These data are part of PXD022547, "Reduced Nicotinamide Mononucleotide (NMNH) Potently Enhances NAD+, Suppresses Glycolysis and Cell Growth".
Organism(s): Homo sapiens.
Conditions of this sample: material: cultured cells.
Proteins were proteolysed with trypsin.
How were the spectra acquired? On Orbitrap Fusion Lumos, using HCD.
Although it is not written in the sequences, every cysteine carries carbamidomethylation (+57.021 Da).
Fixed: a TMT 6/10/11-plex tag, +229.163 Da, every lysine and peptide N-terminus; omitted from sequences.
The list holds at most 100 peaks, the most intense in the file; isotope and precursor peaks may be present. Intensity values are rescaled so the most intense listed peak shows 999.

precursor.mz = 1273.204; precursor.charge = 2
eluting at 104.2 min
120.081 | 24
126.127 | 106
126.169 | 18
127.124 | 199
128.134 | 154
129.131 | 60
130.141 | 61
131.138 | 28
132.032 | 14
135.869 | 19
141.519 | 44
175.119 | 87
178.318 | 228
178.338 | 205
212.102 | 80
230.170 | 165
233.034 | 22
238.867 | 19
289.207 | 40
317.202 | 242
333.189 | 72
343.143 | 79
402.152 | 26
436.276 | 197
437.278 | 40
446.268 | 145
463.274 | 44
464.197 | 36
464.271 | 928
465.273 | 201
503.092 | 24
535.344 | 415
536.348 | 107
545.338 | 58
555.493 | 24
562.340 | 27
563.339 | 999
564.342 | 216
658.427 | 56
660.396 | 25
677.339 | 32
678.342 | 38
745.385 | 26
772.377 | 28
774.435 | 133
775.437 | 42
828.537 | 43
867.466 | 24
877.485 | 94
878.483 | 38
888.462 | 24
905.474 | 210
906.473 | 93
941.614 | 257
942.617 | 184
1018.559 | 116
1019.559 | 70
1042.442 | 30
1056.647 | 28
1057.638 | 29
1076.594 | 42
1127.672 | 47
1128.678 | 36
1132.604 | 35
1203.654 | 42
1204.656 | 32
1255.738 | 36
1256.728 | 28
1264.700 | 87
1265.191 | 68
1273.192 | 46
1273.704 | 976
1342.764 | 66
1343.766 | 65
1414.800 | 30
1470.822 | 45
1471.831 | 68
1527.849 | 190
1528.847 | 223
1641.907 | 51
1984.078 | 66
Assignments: 120.081 (Imm-F), 126.127 (tag reporter), 127.124 (tag reporter), 128.134 (tag reporter), 129.131 (tag reporter), 130.141 (tag reporter), 131.138 (tag reporter), 175.119 (y(1)), 212.102 (int(PN)), 230.170 (cleaved tag), 289.207 (a(1)), 317.202 (b(1)), 333.189 (y(3)), 343.143 (int(PNM)), 436.276 (a(2)), 437.278 (a(2) isotope), 446.268 (y(4)), 464.271 (b(2)), 465.273 (b(2) isotope), 535.344 (a(3)), 536.348 (a(3) isotope), 545.338 (y(5)), 563.339 (b(3)), 564.342 (b(3) isotope), 658.427 (y(6)), 660.396 (b(4)), 774.435 (b(5)), 775.437 (b(5) isotope), 828.537 (y(8)), 877.485 (y(18)-H2O++), 905.474 (b(6)), 906.473 (b(6) isotope), 941.614 (y(9)), 942.617 (y(9) isotope), 1018.559 (b(7)), 1019.559 (b(7) isotope), 1056.647 (y(10)), 1127.672 (y(11)), 1128.678 (y(11) isotope), 1132.604 (b(9)), 1203.654 (b(10)), 1204.656 (b(10) isotope), 1255.738 (y(12)), 1264.700 (p-NH3++), 1265.191 (p-NH3++ isotope), 1342.764 (y(13)), 1343.766 (y(13) isotope), 1470.822 (y(15)), 1471.831 (y(15) isotope), 1527.849 (y(16)), 1528.847 (y(16) isotope)
Best hit: SFVPNMIGGASQADLAVLVISAR
Confidence: 0.99
Elemental formula: C110[13C]4H190N29[15N]O33S; Monoisotopic mass: 2544.3937 Da; Matched intensity: 76%; Observed mass: 2544.393 Da; Stretches of unproven order: A16-V17, S21-A22